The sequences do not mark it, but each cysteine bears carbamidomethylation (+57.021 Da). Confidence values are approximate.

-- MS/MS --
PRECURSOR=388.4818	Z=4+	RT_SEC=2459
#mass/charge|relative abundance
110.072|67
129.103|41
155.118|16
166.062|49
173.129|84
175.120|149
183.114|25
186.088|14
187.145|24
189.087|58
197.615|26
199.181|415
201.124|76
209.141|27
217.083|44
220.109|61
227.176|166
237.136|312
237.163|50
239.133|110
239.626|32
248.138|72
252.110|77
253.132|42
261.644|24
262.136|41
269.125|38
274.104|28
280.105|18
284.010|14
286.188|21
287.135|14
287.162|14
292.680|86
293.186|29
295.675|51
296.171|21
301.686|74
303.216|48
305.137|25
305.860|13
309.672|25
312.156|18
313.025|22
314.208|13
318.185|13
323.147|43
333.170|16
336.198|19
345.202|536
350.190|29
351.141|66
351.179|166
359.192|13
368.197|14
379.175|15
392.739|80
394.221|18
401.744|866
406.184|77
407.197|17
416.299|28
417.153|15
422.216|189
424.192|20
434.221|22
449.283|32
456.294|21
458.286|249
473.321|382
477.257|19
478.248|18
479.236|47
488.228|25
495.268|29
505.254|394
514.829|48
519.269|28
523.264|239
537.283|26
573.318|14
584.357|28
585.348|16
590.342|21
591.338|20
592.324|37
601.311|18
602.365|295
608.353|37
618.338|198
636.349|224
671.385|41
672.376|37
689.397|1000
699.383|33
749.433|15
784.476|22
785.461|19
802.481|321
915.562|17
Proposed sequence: VHNATLILSEGLKR 99%
Formula: C68H119N21O20
Bonds covered: 12 of 13
Protein: Glycine dehydrogenase (decarboxylating), mitochondrial (GLDC, P23378)
Position in protein: 411-424
Protein's organism: Homo sapiens
Measured neutral mass: 1549.898 Da
Stretches of unproven order: V1-H2
Labelled peaks: 110.07 is immonium H | 173.13 is int LS-CO | 175.12 is y1 | 183.11 is int LS-H2O | 186.09 is int NA | 189.09 is int SE-CO | 199.18 is int LI-CO | 201.12 is int LS | 209.14 is a2 | 217.08 is int SE | 227.18 is int LI | 237.14 is b2 | 237.16 is y4++ | 252.11 is int HN | 253.13 is b5-H2O++ | 262.14 is b5++ | 269.13 is int NAT-H2O | 274.10 is int SEG | 286.19 is y2-NH3 | 287.14 is int NAT | 292.68 is y5-H2O++ | 301.69 is y5++ | 303.22 is y2 | 305.86 is y8+++ | 309.67 is b6-H2O++ | 314.21 is int ILS | 323.15 is int HNA | 333.17 is b3-H2O | 336.20 is y6-H2O++ | 345.20 is y6++ | 351.18 is b3 | 392.74 is y7-H2O++ | 394.22 is a4 | 401.74 is y7++ | 416.30 is y3 | 422.22 is b4 | 449.28 is y8-H2O++ | 456.29 is y4-NH3 | 458.29 is y8++ | 473.32 is y4 | 495.27 is a5 | 505.25 is b5-H2O | 514.83 is y9++ | 523.26 is b5 | 584.36 is y5-H2O | 602.37 is y5 | 608.35 is a6 | 618.34 is b6-H2O | 636.35 is b6 | 671.39 is y6-H2O | 672.38 is y6-NH3 | 689.40 is y6 | 749.43 is b7 | 784.48 is y7-H2O | 785.46 is y7-NH3 | 802.48 is y7 | 915.56 is y8

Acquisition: Origin (species): Homo sapiens. enzyme=trypsin. Ion dissociation was performed by HCD.